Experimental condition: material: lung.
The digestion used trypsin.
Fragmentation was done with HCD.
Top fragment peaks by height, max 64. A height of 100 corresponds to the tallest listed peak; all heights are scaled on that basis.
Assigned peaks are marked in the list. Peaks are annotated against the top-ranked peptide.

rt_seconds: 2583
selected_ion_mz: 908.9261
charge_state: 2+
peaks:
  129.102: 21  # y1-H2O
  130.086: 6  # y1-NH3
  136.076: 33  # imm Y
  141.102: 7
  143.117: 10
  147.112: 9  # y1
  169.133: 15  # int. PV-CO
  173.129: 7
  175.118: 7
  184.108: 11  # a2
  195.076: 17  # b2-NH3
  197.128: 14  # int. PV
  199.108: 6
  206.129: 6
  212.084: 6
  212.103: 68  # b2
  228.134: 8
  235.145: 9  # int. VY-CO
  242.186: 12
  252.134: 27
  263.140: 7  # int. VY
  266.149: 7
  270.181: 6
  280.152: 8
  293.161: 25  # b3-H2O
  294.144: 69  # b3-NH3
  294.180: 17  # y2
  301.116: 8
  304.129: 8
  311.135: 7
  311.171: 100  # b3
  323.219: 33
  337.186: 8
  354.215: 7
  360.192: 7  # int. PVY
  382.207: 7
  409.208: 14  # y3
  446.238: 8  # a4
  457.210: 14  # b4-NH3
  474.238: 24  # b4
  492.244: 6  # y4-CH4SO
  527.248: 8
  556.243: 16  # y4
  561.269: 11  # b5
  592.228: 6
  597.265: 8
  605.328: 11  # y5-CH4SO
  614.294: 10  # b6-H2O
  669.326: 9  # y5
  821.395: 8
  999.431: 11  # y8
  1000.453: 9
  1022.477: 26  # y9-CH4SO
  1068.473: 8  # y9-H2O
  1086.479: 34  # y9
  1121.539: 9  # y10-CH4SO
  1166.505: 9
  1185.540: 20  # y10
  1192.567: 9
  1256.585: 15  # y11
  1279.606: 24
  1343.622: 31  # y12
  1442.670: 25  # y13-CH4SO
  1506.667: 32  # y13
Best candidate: NPVYSAVSNTDLM[+15.9949]DFK
Match confidence: 99%
Modifications: oxidation on M13
Chemical formula: C79H121N19O28S
Intensity explained: 73%
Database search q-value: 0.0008